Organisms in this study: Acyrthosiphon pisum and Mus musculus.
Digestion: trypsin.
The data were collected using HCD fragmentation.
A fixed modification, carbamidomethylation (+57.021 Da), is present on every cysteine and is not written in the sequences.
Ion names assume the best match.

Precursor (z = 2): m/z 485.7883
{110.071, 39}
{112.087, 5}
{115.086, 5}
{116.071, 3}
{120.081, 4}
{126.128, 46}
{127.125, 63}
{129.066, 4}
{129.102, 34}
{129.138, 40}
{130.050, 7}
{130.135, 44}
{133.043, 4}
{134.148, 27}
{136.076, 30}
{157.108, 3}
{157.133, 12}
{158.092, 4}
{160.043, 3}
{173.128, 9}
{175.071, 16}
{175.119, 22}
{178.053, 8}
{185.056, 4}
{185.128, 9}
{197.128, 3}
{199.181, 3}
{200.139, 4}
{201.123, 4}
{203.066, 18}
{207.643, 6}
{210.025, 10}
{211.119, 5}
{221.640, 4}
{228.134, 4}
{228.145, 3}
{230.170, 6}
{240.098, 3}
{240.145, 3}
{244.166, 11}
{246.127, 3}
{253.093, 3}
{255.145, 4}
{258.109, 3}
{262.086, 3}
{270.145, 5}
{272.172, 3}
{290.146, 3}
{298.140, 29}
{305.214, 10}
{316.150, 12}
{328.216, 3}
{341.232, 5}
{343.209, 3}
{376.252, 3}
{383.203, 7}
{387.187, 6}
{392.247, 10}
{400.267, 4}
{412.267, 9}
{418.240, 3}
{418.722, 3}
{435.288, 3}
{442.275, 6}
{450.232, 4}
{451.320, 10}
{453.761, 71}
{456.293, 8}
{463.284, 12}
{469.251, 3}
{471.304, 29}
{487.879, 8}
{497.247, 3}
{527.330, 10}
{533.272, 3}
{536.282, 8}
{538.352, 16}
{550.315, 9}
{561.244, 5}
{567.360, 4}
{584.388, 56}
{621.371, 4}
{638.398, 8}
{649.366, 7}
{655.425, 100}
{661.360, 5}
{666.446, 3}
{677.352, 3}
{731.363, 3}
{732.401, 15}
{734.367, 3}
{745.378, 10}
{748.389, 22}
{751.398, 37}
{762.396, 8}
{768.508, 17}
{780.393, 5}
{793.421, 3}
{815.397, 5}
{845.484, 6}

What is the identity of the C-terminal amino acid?
K = lysine.

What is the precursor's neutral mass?
It comes to 969.562 Da, via (m/z − 1.00728) × 2.

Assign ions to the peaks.
244.166 is y2 +PK | 400.267 is y3 +R | 471.304 is y4 +A | 584.388 is y5 +L | 655.425 is y6 +A | 328.216 is y6^2+ | 768.508 is y7 +L | 203.066 is b2 +DS | 316.150 is b3 +L | 387.187 is b4 +A | 129.102 is y1-H2O | 567.360 is y5-NH3 | 638.398 is y6-NH3 | 185.056 is b2-H2O | 298.140 is b3-H2O | 175.071 is a2 | 341.232 is internal LAR | 412.267 is internal ALAR | 112.087 is imm(R-NH3)

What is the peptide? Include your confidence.
DSLALARPK
Conf.: 99%